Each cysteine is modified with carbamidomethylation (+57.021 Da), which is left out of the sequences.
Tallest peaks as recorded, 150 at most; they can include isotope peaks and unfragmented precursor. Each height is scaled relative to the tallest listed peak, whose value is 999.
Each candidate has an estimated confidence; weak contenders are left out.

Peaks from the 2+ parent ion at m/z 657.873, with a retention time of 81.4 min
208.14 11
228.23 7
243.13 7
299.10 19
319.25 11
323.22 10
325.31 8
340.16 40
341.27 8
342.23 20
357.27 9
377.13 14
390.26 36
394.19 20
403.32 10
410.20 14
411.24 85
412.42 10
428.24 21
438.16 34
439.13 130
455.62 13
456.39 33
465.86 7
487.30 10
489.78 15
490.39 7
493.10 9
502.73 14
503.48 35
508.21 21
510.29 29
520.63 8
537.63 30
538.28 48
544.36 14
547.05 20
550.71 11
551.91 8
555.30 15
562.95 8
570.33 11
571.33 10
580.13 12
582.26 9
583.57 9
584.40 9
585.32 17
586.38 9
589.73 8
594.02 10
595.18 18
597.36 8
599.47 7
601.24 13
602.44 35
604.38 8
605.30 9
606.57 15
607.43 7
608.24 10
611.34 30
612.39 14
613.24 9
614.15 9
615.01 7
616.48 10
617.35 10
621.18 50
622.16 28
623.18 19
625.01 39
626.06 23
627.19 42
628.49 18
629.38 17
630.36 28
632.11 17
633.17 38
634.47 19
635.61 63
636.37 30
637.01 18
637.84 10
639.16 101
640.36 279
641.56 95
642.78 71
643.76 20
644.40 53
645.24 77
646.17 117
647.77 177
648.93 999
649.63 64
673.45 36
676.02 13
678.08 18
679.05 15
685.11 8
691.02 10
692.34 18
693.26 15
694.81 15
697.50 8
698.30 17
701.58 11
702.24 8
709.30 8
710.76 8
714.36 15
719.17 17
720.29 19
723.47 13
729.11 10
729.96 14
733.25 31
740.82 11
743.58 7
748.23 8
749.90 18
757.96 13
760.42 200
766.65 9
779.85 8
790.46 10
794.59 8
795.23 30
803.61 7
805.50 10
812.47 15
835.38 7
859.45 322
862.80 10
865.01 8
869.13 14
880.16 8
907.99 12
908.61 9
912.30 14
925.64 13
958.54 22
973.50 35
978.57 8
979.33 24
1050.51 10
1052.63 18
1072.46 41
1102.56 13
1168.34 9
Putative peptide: QNNVVSAVIAATK
Probability correct: 0.99
Modified residues: none
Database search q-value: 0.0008
Protein's organism: Saccharomyces cerevisiae
Precursor neutral mass: 1313.731 Da
Peaks accounted for:
- 390.26: y4
- 503.48: y5
- 602.44: y6
- 673.45: y7
- 760.42: y8
- 859.45: y9
- 958.54: y10
- 456.39: b4
- 340.16: b3-NH3
- 438.16: b4-H2O
- 439.13: b4-NH3
- 538.28: b5-NH3
- 428.24: a4
- 648.93: precursor-H2O++

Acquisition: Origin (species): Saccharomyces cerevisiae. Sample conditions: material: daughter cells; treatment: alpha-factor synchronization; time: one cell cycle after G1 release; fraction: fraction 22. Digest: trypsin. These spectra were measured on LTQ Orbitrap. MS2 resolution: low (0.5 m/z tolerance).